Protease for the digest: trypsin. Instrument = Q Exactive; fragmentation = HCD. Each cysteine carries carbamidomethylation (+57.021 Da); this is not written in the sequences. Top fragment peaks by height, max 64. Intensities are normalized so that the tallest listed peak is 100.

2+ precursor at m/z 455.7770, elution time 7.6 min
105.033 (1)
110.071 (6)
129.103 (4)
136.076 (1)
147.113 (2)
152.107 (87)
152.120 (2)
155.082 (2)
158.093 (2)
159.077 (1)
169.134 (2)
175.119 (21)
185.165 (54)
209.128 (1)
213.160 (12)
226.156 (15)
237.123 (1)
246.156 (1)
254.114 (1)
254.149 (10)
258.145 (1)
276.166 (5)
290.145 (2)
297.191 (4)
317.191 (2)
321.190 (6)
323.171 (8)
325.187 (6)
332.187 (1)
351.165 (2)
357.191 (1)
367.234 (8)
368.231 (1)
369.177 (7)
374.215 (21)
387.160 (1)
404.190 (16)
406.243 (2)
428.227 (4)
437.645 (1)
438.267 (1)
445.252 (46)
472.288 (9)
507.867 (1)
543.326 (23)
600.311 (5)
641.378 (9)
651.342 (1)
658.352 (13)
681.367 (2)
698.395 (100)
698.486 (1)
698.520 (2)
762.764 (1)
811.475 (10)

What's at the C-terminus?
R, arginine.

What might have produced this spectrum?
1. VLGK[+68.0262]AGAAR | 0.99

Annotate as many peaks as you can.
175.12 y1; 246.16 y2; 317.19 y3; 374.22 y4; 445.25 y5; 641.38 y6; 321.19 y6^2; 698.40 y7; 811.48 y8; 406.24 y8^2; 213.16 b2; 158.09 y1-17; 357.19 y4-17; 428.23 y5-17; 681.37 y7-17; 185.17 a2; 226.16 internal GK[+68.0262]-28; 254.15 internal GK[+68.0262]; 325.19 internal GK[+68.0262]A; 367.23 internal LGK[+68.0262]

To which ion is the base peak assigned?
m/z 698.395 is due to y7, that is, the last 7 residues (GKAGAAR), charge 1+.